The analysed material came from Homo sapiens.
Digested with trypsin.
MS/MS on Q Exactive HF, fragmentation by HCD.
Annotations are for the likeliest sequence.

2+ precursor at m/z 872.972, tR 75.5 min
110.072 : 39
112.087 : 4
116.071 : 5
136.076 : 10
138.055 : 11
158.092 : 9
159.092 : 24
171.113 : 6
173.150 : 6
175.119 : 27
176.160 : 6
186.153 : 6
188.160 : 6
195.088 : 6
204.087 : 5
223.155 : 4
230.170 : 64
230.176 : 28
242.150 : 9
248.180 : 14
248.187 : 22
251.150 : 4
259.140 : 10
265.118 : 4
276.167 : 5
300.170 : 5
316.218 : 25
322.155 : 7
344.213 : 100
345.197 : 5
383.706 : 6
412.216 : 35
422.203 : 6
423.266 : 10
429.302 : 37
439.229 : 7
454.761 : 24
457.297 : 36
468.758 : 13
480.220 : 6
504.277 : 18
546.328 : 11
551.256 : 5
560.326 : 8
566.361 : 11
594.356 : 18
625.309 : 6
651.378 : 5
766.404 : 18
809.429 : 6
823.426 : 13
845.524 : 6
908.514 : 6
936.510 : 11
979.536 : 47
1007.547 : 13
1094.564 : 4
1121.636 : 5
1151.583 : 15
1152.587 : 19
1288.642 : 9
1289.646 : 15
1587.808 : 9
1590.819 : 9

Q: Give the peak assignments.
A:
175.119  y1+
276.167  y2+
439.229  y3+
625.309  y4+
809.429  y6+
979.536  y8+
1094.564  y9+
1151.583  y10+
1288.642  y11+
344.213  b1+
457.297  b2+
594.356  b3+
651.378  b4+
766.404  b5+
823.426  b6+
412.216  b6++
936.510  b7+
468.758  b7++
1007.547  b8+
504.277  b8++
158.092  y1-NH3+
259.140  y2-NH3+
422.203  y3-NH3+
316.218  a1+
429.302  a2+
566.361  a3+
908.514  a7+
171.113  int(GI)
195.088  int(HG)
223.155  int(LH-CO)
242.150  int(GIA)
251.150  int(LH)
265.118  int(YT)
300.170  int(LW)
110.072  imm(H)
112.087  imm(R-NH3)
136.076  imm(Y)
159.092  imm(W)
230.170  intact tag
1152.587  y10+ iso1

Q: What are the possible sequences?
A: [TMT6plex]-NLHGDGIALWYTR
Match confidence: confident, 99%
Alternative assignments: none in contention